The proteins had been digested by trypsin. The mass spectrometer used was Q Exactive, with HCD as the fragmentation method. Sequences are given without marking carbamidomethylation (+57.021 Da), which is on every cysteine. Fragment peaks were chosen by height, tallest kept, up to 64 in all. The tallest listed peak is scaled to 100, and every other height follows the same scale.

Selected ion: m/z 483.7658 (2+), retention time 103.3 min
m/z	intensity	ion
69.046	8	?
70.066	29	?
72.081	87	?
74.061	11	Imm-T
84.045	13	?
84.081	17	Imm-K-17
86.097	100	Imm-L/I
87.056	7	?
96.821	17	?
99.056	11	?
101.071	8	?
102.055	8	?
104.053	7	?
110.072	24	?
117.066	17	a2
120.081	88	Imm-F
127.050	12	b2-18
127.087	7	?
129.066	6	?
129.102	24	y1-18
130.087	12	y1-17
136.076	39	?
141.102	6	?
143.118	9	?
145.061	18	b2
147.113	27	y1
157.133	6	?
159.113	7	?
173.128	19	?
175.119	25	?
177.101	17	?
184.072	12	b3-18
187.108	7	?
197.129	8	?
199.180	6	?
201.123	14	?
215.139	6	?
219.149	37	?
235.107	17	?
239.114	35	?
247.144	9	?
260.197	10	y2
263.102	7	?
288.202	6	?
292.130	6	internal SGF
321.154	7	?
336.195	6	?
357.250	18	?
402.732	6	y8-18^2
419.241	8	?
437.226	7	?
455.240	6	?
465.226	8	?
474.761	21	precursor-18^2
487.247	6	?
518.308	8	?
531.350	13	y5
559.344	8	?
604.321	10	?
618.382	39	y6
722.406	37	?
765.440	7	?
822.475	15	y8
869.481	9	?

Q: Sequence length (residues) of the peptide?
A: It has 10 residues.

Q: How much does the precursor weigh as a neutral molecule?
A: Subtract 1.00728 from the m/z and multiply the result by 2: 965.517 Da.

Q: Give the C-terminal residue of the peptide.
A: Lysine (K).

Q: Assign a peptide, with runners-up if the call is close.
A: GSGFSGTLLK (0.99)